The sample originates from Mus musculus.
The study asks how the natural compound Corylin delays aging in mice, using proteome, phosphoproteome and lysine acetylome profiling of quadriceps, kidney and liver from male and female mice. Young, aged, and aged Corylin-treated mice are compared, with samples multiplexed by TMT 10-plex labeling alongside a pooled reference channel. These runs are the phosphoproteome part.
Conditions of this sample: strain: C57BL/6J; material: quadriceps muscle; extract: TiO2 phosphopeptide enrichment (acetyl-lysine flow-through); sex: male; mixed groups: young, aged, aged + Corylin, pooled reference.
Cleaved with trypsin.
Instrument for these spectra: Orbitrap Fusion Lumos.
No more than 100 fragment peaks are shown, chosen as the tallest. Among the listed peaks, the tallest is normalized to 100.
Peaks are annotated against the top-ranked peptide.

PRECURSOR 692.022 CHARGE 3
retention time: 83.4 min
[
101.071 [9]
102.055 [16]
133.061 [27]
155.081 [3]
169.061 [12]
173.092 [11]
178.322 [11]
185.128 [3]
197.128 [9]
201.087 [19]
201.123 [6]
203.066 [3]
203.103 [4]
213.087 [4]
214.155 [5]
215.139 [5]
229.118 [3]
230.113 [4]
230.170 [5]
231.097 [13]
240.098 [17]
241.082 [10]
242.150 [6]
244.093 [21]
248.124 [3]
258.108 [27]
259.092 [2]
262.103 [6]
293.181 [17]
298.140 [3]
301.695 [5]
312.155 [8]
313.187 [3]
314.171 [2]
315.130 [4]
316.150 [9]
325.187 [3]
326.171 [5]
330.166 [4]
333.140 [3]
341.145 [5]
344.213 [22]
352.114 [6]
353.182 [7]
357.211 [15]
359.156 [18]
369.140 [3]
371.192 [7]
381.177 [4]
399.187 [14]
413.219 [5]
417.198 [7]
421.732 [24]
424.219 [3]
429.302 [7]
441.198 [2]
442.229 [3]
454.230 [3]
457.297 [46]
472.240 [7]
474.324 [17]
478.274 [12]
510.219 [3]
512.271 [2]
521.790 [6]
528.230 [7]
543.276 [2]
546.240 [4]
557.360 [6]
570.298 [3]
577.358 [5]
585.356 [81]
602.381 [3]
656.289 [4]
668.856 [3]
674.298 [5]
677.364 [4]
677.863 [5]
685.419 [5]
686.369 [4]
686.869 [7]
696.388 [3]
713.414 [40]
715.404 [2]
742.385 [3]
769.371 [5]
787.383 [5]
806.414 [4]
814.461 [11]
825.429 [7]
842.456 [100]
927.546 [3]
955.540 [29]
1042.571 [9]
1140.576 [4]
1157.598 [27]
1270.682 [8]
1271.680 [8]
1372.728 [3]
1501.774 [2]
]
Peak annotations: 101.07 (imm(Q)); 102.06 (imm(E)); 133.06 (y2+); 173.09 (int. AE-CO); 185.13 (int. IA); 197.13 (int. LT-H2O); 201.09 (int. AE); 201.12 (int. IS); 203.07 (int. SD); 203.10 (int. TE-CO); 213.09 (int. TE-H2O); 214.16 (int. LQ-CO); 215.14 (int. LT); 229.12 (int. DL); 230.11 (int. QE-CO); 230.17 (whole tag); 231.10 (int. TE); 240.10 (int. QE-H2O); 242.15 (int. LQ); 244.09 (y3-H2O+); 258.11 (int. QE); 262.10 (y3+); 298.14 (int. ISD-H2O); 312.16 (int. EIS-H2O); 313.19 (int. QIA); 314.17 (int. IAE); 315.13 (y4-H2O+); 316.15 (int. ISD); 330.17 (int. EIS); 333.14 (y4+); 341.15 (int. TEQ-H2O); 344.21 (b1+); 353.18 (int. QEI-H2O); 359.16 (int. TEQ); 371.19 (int. QEI); 417.20 (int. SDLT); 429.30 (a2+); 442.23 (int. EQIA); 457.30 (b2+); 472.24 (int. LTEQ); 557.36 (a3+); 585.36 (b3+); 685.42 (a4+); 696.39 (b4-NH3+); 713.41 (b4+); 814.46 (a5+); 825.43 (b5-NH3+); 842.46 (b5+); 927.55 (a6+); 955.54 (b6+); 1042.57 (b7+); 1140.58 (b8-NH3+); 1157.60 (b8+); 1270.68 (b9+); 1271.68 (b9+ isotope)
Suggested sequence: [TMT6plex]-NLQQEISDLTEQIAEGG, probability 0.99
Modified residues: a TMT 6/10/11-plex tag on the N-terminus | Formula: C84[13C]4H145N22[15N]O34 | Matched intensity: 73% | Bond coverage: 12 of 16 | Precursor neutral mass: 2073.044 Da | Stretches of unproven order: T10-I13